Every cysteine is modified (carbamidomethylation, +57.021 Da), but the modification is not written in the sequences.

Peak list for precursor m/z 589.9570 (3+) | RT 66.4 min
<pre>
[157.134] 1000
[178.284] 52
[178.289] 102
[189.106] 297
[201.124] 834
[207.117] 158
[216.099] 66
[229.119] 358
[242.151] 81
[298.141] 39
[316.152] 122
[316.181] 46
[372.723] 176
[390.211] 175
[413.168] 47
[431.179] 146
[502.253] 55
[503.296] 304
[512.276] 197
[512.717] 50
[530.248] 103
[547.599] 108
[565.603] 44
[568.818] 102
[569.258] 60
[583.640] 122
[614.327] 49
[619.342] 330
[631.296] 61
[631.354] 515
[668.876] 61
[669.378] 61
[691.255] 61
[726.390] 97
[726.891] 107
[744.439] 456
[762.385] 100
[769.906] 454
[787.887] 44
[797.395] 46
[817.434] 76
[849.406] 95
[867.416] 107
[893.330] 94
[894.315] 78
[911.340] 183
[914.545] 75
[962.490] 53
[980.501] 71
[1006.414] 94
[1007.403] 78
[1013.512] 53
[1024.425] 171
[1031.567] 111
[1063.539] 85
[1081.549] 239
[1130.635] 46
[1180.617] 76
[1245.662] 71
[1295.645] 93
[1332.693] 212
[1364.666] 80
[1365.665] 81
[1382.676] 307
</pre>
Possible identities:
1. NTDGSTDYGILQINSR[+14.0157] (0.85)
Chemical formula: C73H118N22O29
Intensity explained: 26%
Protein: Lysozyme C (LYZ, P00698)
Residues: 64-79
Residues the ladder does not order: N1-T2, D3-D7, N14-R16
Labelled peaks:
- 390.21: y3
- 503.30: y4
- 631.35: y5
- 316.18: y5(2+)
- 744.44: y6
- 372.72: y6(2+)
- 914.55: y8
- 216.10: b2
- 691.26: b7
- 911.34: b9
- 1024.43: b10
- 614.33: y5-NH3
- 893.33: b9-H2O
- 894.32: b9-NH3
- 1006.41: b10-H2O
- 1007.40: b10-NH3

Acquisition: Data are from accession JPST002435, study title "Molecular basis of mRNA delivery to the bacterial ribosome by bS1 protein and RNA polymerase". Sample organism: Escherichia coli. Experimental condition: fraction: peptide SEC fraction 10. Cleaved with trypsin. Recorded with HCD fragmentation (instrument: Orbitrap Fusion Lumos).